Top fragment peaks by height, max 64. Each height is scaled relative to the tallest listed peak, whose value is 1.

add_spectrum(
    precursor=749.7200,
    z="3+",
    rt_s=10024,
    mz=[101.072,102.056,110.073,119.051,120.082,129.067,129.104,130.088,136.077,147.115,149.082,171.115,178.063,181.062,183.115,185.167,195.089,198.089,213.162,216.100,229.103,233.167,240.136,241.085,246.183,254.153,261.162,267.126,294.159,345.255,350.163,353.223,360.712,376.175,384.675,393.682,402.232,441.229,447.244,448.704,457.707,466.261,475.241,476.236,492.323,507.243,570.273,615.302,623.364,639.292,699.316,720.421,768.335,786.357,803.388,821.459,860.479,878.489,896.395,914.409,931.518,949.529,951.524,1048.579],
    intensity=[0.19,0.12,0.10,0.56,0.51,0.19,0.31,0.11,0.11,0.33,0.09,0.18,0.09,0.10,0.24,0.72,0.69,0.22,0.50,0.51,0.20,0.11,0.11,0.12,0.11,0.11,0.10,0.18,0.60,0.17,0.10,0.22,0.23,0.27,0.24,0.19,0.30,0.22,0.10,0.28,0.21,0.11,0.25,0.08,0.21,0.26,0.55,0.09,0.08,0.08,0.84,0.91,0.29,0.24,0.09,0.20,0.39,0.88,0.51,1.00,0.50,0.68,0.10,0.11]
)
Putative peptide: KRGHVFEESQ[+0.9840]VAGTPMFVVK [toss-up, 45%]; KRGHVFEESQVAGTPMFVVK selected as M+1 [toss-up, 45%]; something else [long shot, 10%]
Source protein: Elongation factor 2 (EEF2, P13639)
Species: Homo sapiens
Observed mass: 2246.138 Da
Labelled peaks (first sequence): y(1) +K at 147.115, y(2) +V at 246.183, y(3) +V at 345.255, y(4) +F at 492.323, y(5) +M at 623.364, y(6) +P at 720.421, y(6)^2 at 360.712, y(7) +T at 821.459, y(8) +G at 878.489, y(9) +A at 949.529, y(1)-18 at 129.104, y(1)-17 at 130.088, y(7)-18^2 at 402.232, y(8)-18 at 860.479, y(9)-18 at 931.518, y(9)-18^2 at 466.261, internal GHV at 294.159, internal PMF at 376.175, internal GHVF at 441.229, internal PMFV at 475.241, imm E at 102.056, imm H at 110.073, imm F at 120.082

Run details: Derived from Homo sapiens. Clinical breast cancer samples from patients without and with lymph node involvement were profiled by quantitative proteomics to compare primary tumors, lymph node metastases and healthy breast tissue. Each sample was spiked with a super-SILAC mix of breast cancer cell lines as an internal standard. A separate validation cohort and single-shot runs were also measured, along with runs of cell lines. Sample details: material: cell line. The enzyme used for digestion was trypsin. Note that fragmentation was by HCD.